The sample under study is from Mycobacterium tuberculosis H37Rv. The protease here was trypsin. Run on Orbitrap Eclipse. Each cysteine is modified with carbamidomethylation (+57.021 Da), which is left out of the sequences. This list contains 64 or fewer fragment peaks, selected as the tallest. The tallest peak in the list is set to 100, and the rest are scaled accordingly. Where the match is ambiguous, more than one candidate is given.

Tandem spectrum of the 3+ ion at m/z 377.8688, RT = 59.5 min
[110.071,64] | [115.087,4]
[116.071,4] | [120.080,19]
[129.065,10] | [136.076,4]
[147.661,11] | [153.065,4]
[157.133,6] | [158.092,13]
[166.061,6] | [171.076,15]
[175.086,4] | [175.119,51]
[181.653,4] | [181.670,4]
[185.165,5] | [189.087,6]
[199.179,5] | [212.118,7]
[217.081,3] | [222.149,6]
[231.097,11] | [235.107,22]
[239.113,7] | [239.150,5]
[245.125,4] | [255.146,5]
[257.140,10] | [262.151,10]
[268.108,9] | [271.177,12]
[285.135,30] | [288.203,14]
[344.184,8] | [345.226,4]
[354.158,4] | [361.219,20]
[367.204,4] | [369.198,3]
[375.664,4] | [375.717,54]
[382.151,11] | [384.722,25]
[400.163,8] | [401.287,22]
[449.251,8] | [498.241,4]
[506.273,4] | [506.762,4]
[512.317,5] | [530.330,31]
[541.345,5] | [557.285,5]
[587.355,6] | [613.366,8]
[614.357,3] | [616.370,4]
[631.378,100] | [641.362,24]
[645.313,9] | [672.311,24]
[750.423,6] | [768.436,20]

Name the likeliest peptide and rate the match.
VRWDDVVSR
Assignment confidence: 0.99
Other contenders: none

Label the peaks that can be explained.
mz,ion
120.080,b2-NH3^2+
158.092,y1-NH3
175.119,y1
239.150,b2-NH3
245.125,y2-NH3
262.151,y2
361.219,y3
557.285,b4
672.311,b5
Likely also present: TDFHTEILR, charge 3, m/z 377.86; its peaks: b2 217.081, y2 288.203, y3 401.287, y4 530.330, y5 631.378, y6 768.436